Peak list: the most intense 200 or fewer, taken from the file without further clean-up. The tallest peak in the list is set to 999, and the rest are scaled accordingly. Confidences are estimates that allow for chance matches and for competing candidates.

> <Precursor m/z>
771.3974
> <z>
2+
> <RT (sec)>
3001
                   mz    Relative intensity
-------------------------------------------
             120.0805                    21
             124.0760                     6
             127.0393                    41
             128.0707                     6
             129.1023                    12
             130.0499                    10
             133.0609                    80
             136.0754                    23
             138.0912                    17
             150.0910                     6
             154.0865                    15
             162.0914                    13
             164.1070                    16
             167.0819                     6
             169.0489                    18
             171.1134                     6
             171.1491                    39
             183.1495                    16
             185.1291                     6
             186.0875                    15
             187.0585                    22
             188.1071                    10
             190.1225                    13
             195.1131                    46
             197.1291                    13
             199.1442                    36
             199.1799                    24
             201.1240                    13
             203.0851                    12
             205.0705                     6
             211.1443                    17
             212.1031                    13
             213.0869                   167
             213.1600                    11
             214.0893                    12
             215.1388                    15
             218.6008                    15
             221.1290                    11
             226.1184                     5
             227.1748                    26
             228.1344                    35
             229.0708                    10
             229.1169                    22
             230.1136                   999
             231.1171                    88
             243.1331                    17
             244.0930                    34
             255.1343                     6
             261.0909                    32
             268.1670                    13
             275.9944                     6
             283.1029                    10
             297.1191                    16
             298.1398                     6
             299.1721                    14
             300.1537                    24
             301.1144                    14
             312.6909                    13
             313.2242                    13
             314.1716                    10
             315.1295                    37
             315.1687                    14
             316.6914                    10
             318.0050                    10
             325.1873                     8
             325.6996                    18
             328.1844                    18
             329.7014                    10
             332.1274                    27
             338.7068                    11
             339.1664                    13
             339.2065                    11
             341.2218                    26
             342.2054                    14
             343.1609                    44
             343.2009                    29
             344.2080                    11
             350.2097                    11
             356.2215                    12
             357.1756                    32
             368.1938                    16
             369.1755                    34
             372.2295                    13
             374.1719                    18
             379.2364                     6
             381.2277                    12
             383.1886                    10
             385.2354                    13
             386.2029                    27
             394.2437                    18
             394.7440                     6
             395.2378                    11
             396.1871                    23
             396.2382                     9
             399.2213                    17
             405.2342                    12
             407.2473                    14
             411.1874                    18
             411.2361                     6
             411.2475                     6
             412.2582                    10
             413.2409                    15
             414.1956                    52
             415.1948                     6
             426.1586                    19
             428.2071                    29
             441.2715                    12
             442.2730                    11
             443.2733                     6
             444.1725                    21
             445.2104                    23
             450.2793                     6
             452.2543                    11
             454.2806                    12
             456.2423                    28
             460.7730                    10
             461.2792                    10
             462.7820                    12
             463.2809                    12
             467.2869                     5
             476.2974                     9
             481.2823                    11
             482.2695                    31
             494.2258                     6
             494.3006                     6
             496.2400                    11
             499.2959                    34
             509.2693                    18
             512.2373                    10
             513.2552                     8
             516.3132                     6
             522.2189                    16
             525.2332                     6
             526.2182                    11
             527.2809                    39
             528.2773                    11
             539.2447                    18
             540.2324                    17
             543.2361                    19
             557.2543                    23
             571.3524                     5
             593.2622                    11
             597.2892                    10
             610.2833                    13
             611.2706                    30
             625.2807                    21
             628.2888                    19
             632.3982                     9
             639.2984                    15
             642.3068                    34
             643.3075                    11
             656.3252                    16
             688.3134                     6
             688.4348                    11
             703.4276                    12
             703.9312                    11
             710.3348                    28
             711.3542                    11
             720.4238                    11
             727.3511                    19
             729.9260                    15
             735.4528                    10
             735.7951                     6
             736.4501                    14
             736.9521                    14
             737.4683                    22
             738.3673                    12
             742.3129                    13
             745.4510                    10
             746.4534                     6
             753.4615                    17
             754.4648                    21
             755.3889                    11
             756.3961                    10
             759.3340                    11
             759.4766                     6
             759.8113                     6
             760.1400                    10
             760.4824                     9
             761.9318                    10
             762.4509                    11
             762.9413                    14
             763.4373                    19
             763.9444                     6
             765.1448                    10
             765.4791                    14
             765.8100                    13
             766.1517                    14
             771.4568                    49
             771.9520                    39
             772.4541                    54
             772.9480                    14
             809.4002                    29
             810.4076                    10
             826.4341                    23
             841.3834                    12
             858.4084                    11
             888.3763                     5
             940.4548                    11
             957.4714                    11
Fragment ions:
* 230.1136 = y2
* 213.0869 = y2-NH3
* 231.1171 = y2 13C
* 133.0609 = y1
* 414.1956 = internal VEAN
* 171.1491 = a2
* 315.1295 = internal EAN
* 199.1442 = b2
* 642.3068 = b6
* 244.0930 = internal NE
* 357.1756 = internal NEL
* 261.0909 = internal ME
* 343.2009 = y3
* 809.4002 = b8-NH3
* 332.1274 = internal AME
* 227.1748 = internal II
* 300.1537 = internal VEA
* 199.1799 = internal II-CO
* 826.4341 = b8
* 445.2104 = internal ELAM
* 229.1169 = internal VE
* 444.1725 = internal EANE
* 625.2807 = b6-NH3
* 374.1719 = internal MEI
* 328.1844 = b3
* 243.1331 = internal EL
* 211.1443 = internal IP
* 399.2213 = b4
* 183.1495 = internal IP-CO
* 297.1191 = internal EAN-H2O
* 186.0875 = internal AN
* 215.1388 = internal EL-CO
* 339.1664 = internal NEL-H2O
* 212.1031 = y2-H2O
* 201.1240 = internal VE-CO
* 738.3673 = b7-NH3
* 203.0851 = internal AM
* 214.0893 = y2-NH3 13C
* 344.2080 = y3 13C
* 755.3889 = b7
* 957.4714 = b9
* 496.2400 = b5-NH3
* 940.4548 = b9-NH3
* 643.3075 = b6 13C
* 314.1716 = internal ELA
* 756.3961 = b7 13C
* 810.4076 = b8-NH3 13C
* 325.1873 = y3-H2O
* 185.1291 = internal LA
* 415.1948 = internal VEAN 13C
What it could be:
* VVEANELAMEIIPN - almost certain, 99%
Modified residues: none
Theoretical neutral mass: 1540.7807 Da
Precursor mass error: -0.3 ppm
Explained intensity: 51%
Cleavages seen: 10 of 13
Measured neutral mass: 1540.780 Da
Cleavage: one end was not made by the enzyme
Stretches of unproven order: N5-E6, E10-I11

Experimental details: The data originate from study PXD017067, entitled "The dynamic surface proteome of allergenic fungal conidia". Sample conditions: organism: Alternaria alternata; material: resting conidia. The protein sample was treated with trypsin for digestion. The spectra were recorded on Q Exactive.